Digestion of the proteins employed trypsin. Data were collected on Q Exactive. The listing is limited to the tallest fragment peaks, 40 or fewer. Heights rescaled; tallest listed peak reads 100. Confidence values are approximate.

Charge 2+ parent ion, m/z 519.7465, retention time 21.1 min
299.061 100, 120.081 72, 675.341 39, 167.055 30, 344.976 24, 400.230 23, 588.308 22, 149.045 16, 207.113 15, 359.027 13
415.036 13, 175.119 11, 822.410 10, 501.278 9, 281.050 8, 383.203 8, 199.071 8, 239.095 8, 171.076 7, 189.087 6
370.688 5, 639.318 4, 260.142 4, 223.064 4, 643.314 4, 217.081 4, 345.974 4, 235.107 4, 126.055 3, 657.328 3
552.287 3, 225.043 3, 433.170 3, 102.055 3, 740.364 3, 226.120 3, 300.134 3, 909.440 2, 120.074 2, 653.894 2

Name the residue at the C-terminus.
Arginine [R].

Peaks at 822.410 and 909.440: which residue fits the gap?
It works out to 87.030, which fits serine (S) (residue mass 87.032).

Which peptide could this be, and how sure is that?
ESFSSTPQR
Confidence in the match: high
Close rivals: none in contention

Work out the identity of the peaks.
y1 = 175.119, y3 = 400.230, y4 = 501.278, y5 = 588.308, y6 = 675.341, y7 = 822.410, y8 = 909.440, b2 = 217.081, y3-NH3 = 383.203, y6-H2O = 657.328, b2-H2O = 199.071, b4-H2O = 433.170, a1 = 102.055, a2 = 189.087, internal SF-CO = 207.113, internal PQ = 226.120, internal SF = 235.107, imm(F) = 120.081

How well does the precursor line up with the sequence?
The theoretical value, m/z 519.7462, yields a relative error of +0.6 ppm.